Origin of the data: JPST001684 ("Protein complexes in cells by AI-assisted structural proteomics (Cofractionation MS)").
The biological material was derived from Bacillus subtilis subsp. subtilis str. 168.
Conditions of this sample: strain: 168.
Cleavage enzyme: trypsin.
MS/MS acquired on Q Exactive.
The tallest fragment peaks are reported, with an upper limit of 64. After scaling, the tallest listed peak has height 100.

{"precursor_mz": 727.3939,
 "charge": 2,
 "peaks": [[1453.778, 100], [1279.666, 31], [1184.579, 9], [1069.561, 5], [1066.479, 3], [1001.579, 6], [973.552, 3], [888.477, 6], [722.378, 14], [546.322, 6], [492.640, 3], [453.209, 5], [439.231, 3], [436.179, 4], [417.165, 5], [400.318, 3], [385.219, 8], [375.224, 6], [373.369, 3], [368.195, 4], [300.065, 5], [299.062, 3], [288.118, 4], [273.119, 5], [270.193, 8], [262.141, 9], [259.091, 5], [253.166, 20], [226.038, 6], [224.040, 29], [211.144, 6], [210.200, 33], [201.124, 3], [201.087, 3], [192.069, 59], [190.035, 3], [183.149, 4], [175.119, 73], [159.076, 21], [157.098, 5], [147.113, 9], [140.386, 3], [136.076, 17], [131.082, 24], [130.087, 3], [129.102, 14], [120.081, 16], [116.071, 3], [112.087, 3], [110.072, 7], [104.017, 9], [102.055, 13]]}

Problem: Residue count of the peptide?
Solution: 12 residues.

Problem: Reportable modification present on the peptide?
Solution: No, none to report.

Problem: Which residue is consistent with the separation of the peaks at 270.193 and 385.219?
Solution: The gap comes to 115.026. The residue that fits is aspartate (D), residue mass 115.027.

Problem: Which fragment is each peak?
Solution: [(112.087, "imm. R-NH3"), (120.081, "imm. F"), (136.076, "imm. Y"), (175.119, "y1"), (253.166, "b2-NH3"), (270.193, "b2"), (273.119, "y2-NH3"), (368.195, "b3-NH3"), (385.219, "b3"), (436.179, "y3-NH3"), (453.209, "y3"), (722.378, "y6"), (888.477, "b8"), (1001.579, "b9"), (1069.561, "y9"), (1184.579, "y10"), (1279.666, "b11"), (1453.778, "p")]

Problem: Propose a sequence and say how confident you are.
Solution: IRDIFSGVIYDR 99%